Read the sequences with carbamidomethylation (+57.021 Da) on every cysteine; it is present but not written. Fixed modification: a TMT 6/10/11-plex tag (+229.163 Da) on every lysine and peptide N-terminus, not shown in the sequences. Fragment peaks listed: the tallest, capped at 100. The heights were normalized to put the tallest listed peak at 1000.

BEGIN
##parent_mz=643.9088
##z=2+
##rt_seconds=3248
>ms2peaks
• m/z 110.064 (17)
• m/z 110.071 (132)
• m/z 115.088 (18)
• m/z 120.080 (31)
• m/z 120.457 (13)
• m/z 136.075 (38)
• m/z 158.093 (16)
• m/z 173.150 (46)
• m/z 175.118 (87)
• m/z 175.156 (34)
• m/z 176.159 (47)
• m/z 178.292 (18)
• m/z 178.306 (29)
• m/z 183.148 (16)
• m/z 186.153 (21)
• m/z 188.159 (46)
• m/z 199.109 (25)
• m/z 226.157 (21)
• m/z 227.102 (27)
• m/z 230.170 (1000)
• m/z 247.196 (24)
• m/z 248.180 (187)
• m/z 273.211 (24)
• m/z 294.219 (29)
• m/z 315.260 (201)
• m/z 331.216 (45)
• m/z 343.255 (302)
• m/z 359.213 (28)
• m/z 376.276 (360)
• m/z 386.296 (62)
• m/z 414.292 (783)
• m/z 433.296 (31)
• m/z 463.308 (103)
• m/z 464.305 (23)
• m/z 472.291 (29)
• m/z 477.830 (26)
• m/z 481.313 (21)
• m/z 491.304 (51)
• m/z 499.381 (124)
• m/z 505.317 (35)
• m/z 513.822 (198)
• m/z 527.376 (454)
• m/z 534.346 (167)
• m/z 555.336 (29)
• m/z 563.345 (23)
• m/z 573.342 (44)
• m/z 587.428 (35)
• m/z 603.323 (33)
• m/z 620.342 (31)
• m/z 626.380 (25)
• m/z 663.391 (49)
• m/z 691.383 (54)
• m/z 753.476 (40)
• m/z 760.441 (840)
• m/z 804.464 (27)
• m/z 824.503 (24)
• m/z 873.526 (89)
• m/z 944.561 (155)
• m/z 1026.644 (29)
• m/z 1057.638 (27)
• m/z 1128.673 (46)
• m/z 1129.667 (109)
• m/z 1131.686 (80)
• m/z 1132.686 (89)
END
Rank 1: IAIPEASK (confidence 99%)
Modifications: only the fixed ones
Formula: C53[13C]8H105N11[15N]2O16
Monoisotopic mass: 1285.8011 Da
Matched intensity: 70%
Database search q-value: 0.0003
Source protein: Dynactin subunit 3 (Dctn3, Q9Z0Y1)
Protein positions: 76-83
Neutral mass: 1285.803 Da
Order not fixed by the main ion series: none
What each peak is: {"230.170": "intact tag", "760.441": "y5", "414.292": "b2", "527.376": "b3", "376.276": "y1", "343.255": "b1", "315.260": "a1", "534.346": "y3", "944.561": "y7", "499.381": "a3", "463.308": "y2", "873.526": "y6", "386.296": "a2", "663.391": "y4", "753.476": "b5", "227.102": "PE internal", "199.109": "PE-CO internal", "824.503": "b6"}

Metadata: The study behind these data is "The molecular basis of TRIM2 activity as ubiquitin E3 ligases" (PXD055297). Species listed for the study: Homo sapiens and Mus musculus. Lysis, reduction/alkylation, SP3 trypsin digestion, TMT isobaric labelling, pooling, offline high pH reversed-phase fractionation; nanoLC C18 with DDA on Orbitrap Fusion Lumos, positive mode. Experimental condition: method: TMT isobaric labelling, high pH reversed-phase fractionation, nanoLC-MS/MS DDA; fraction: fraction 3. Proteins were digested with trypsin. Fragmented by HCD.